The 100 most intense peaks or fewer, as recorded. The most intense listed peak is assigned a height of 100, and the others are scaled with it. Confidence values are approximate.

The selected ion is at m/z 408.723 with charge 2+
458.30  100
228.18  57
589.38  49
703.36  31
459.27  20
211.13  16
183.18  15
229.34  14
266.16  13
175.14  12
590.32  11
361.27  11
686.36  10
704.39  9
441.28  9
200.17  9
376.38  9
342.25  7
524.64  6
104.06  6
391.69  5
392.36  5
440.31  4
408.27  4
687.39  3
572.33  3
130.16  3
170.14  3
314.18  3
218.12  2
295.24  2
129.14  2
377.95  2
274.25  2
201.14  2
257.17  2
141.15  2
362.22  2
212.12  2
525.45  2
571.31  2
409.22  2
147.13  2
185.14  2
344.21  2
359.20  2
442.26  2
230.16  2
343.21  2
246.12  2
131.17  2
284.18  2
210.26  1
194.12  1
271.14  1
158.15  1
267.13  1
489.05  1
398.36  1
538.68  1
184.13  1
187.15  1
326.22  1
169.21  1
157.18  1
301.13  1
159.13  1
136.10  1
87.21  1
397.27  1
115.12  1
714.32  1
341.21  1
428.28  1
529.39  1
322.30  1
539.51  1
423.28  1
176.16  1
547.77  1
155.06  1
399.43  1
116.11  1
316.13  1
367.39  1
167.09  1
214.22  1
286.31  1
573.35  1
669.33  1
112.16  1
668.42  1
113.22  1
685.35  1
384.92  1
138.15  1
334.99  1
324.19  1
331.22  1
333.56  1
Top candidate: LNMPSVR 99%
Explained intensity: 71% | Bond coverage: 6 of 6 | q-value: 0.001 | Protein: Arginine biosynthesis bifunctional protein ArgJ (argJ, B8I410) | Order not shown by the fragments: none
Ion assignments: 104.06 -> imm(M); 175.14 -> y1; 200.17 -> a2; 211.13 -> b2-NH3; 228.18 -> b2; 257.17 -> y2-NH3; 274.25 -> y2; 295.24 -> y5(2+); 342.25 -> b3-NH3; 361.27 -> y3; 362.22 -> y3 13C; 440.31 -> y4-H2O; 441.28 -> y4-NH3; 442.26 -> y4-NH3 13C; 458.30 -> y4; 459.27 -> y4 13C; 572.33 -> y5-NH3; 573.35 -> y5-NH3 13C; 589.38 -> y5; 590.32 -> y5 13C; 686.36 -> y6-NH3; 687.39 -> y6-NH3 13C; 703.36 -> y6; 704.39 -> y6 13C

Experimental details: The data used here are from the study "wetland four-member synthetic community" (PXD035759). A four-species synthetic wetland community (cellulolytic fermenter, sulfate reducer, hydrogenotrophic and acetoclastic methanogens) was grown on cellulose for 7 days, with or without daily sulfate addition, to study cross-feeding and the response to sulfate intrusion. Conditions of this sample: organism: Ruminiclostridium cellulolyticum + Desulfovibrio vulgaris + Methanospirillum hungatei + Methanosaeta concilii; strain: H10 + Hildenborough + JF-1 + GP6; material: cells (quad-culture cell pellet); medium: modified VM medium with 10 g/L cellulose. Proteins were proteolysed with trypsin. For these measurements the instrument was LTQ Orbitrap Elite and fragmentation was done by HCD. The fragment scans are low resolution (about ±0.5 m/z).